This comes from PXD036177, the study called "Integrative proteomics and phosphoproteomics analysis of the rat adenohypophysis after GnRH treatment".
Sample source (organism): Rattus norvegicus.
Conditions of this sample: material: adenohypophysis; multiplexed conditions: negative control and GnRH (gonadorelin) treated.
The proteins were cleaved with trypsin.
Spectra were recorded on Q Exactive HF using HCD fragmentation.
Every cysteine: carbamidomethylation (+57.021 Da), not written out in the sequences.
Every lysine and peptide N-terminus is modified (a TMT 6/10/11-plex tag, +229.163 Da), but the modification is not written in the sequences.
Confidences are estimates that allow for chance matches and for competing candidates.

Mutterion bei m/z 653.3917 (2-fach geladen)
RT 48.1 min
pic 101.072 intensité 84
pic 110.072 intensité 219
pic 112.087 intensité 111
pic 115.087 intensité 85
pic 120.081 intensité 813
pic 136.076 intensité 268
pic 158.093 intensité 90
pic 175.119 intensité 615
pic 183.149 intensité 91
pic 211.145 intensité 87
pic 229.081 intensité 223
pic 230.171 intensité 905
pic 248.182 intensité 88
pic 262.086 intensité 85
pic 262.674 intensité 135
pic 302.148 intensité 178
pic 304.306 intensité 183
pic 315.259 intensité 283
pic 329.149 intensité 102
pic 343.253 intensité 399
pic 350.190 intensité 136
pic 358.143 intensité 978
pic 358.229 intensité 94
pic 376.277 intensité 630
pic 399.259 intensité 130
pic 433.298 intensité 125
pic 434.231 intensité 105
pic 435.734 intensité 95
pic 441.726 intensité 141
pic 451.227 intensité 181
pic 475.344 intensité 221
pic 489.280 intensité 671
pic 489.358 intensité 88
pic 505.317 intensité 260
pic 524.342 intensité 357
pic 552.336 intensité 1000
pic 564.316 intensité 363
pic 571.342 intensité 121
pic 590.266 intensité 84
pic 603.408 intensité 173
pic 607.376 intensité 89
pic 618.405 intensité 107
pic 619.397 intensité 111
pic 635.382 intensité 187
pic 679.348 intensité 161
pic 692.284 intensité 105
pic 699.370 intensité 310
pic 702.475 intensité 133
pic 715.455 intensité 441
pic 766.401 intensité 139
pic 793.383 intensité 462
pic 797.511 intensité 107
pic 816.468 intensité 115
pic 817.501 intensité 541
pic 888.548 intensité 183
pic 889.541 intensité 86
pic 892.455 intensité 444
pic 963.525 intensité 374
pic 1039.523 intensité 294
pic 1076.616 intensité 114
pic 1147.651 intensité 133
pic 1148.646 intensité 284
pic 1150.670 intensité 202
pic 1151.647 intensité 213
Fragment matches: {"175.119": "y1", "489.280": "y5", "816.468": "y8", "963.525": "y9", "343.253": "b1", "603.408": "b3", "702.475": "b4", "817.501": "b5", "888.548": "b6", "158.093": "y1-17", "302.148": "y3-17", "315.259": "a1", "112.087": "immonium R-17", "120.081": "immonium F", "230.171": "intact tag"}
Top hit: IFLVDAVSGR, probability 0.99
Modifications: only the fixed ones; Theoretical neutral mass: 1304.7655 Da; Error: +2.5 ppm; Backbone bonds with an ion: 7 of 9; Observed mass: 1304.769 Da